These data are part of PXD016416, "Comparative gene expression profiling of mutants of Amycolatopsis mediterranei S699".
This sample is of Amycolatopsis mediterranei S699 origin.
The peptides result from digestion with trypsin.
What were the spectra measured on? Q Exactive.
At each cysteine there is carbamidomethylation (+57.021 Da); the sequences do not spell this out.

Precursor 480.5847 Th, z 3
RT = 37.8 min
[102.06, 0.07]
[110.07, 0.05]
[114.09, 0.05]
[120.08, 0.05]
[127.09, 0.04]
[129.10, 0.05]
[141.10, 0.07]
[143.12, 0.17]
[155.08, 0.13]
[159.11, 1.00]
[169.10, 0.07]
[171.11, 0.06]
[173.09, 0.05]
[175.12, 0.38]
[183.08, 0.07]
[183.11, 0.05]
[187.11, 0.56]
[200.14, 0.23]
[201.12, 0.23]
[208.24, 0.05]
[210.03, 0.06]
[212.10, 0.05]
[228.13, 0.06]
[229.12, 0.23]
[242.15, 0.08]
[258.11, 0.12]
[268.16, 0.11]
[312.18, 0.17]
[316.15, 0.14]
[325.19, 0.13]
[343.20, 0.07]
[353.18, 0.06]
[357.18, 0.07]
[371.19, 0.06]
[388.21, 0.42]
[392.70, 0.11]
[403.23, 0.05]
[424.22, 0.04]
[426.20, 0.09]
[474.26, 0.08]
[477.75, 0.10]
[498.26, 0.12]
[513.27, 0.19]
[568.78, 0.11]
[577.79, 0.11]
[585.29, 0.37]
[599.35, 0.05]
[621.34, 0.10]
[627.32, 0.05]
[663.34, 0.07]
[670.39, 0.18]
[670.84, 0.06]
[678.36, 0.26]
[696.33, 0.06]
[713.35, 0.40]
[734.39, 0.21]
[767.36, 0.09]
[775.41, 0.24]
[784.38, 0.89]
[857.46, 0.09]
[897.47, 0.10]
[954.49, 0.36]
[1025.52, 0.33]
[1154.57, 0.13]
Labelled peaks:
| m/z | ion |
|---|---|
| 175.12 | y1 +R |
| 312.18 | y2 +H |
| 498.26 | y3 +W |
| 585.29 | y4 +S |
| 713.35 | y5 +Q |
| 357.18 | y5 2+ |
| 784.38 | y6 +A |
| 392.70 | y6 2+ |
| 897.47 | y7 +I |
| 954.49 | y8 +G |
| 477.75 | y8 2+ |
| 1025.52 | y9 +A |
| 513.27 | y9 2+ |
| 1154.57 | y10 +E |
| 577.79 | y10 2+ |
| 627.32 | y11 2+ +V |
| 670.84 | y12 2+ +S |
| 187.11 | b2 +VS |
| 696.33 | y5-NH3 |
| 767.36 | y6-NH3 |
| 568.78 | y10-H2O 2+ |
| 169.10 | b2-H2O |
| 268.16 | b3-H2O |
| 159.11 | a2 |
| 143.12 | int. GI-CO |
| 171.11 | int. GI |
| 201.12 | int. VE-CO |
| 229.12 | int. VE |
| 242.15 | int. AGI |
| 258.11 | int. EAG |
| 316.15 | int. SVE |
| 371.19 | int. EAGI |
| 102.06 | immonium E |
| 110.07 | immonium H |
Interpretation: VSVEAGIAQSWHR
Conf.: near certain
Modifications: none; Error: +0.4 ppm; Backbone bonds with an ion: 12 of 12; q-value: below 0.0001; Source protein: Transketolase (RAM_14275, A0A9R0NVE1); Protein's organism: Amycolatopsis mediterranei; Order taken from the database: none